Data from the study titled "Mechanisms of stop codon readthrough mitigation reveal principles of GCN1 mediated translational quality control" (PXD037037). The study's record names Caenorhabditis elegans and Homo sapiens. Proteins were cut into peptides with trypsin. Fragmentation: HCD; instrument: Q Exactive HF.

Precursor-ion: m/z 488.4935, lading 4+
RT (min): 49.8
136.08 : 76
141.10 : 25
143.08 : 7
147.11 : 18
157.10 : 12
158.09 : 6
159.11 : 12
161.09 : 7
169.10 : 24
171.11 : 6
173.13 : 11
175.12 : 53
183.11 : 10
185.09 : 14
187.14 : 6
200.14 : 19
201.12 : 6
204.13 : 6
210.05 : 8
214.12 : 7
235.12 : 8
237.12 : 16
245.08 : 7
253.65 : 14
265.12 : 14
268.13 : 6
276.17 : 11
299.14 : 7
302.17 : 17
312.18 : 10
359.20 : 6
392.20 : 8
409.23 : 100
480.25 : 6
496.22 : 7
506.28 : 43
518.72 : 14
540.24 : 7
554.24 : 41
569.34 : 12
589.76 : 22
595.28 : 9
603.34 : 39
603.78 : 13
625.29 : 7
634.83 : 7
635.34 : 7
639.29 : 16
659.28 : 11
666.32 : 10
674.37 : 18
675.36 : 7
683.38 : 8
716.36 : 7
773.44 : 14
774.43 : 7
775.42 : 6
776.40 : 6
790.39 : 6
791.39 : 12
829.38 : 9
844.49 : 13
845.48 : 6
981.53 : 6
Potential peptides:
1. APSTYYGETHAVAPPPHR (prob. 99%)
Mods: none
Elemental formula: C88H127N25O26
Monoisotopic mass: 1949.9384 Da
Mass error: +3.3 ppm
Explained intensity: 64%
Source protein: Uncharacterized protein (C18D11.1, Q9XTZ4)
Position in protein: 219-236
Organism: Caenorhabditis elegans
Observed mass: 1949.945 Da
Residues whose order the peaks leave open: A1-P2, S3-Y5, G7-T9
Identified fragments:
ion	m/z
y3	409.23
immonium Y	136.08
y1	175.12
y4	506.28
b10++	554.24
y5	603.34
a2	141.10
b2	169.10
b11++	589.76
y6	674.37
y5++	302.17
b12++	639.29
int TY-CO	237.12
int PS	185.09
y4++	253.65
y7	773.44
int TY	265.12
int PS-CO	157.10
y2	312.18
y3-NH3	392.20
int PH	235.12
y13++	716.36
y12++	634.83
y9	981.53
y1-NH3	158.09
int AV	171.11